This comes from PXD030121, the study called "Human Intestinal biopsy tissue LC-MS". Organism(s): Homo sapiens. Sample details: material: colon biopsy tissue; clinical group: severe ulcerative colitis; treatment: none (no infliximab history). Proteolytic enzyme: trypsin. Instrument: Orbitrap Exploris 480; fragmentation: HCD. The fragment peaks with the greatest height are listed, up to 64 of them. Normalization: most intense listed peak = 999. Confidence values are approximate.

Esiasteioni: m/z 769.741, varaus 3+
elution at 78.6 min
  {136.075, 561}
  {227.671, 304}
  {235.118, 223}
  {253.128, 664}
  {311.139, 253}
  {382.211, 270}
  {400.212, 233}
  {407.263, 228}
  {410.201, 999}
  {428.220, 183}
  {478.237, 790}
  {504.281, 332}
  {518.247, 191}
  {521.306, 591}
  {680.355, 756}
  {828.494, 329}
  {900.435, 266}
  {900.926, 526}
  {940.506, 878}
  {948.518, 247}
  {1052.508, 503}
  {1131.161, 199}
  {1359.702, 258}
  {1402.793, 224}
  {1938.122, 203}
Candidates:
- SGPSVPPLVNPPLPTTFQPGAPH, probability 0.60
Peak assignments: {"y2-H2O": 235.118, "y2": 253.128, "b4-H2O": 311.139, "int VPPL": 407.263, "b5-H2O": 410.201, "b5": 428.220, "y5": 478.237, "y10-NH3++": 518.247, "int PPLVN": 521.306, "y13++": 680.355, "y18++": 940.506, "b10": 948.518, "y10": 1052.508, "y13": 1359.702}